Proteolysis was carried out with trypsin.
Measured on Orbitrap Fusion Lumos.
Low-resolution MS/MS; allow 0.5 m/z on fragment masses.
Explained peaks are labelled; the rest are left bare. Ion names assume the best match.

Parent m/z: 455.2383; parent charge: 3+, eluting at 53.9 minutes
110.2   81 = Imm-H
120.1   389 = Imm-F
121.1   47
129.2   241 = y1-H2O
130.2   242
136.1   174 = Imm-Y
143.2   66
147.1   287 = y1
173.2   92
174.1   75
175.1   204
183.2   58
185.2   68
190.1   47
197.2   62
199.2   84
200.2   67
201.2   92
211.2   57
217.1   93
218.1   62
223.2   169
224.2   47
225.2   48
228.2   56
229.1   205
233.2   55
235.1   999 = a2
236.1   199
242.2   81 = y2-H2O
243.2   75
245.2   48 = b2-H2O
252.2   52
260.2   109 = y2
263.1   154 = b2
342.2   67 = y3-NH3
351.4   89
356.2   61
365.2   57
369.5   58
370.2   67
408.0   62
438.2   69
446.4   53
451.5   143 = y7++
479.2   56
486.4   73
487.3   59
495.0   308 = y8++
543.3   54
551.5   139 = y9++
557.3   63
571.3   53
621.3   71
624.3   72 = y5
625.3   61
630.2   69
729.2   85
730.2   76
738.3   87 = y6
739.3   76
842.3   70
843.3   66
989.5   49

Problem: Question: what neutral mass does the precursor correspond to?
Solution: Applying (m/z − 1.00728) × 3 yields 1362.693 Da.

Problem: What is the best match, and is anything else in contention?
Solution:
#1 DFLSYNHQVIK - 99%

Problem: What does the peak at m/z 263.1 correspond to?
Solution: The peak at m/z 263.1 is assigned to b2, which represents the first 2 residues (DF), charge 1+.

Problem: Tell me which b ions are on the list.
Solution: b2.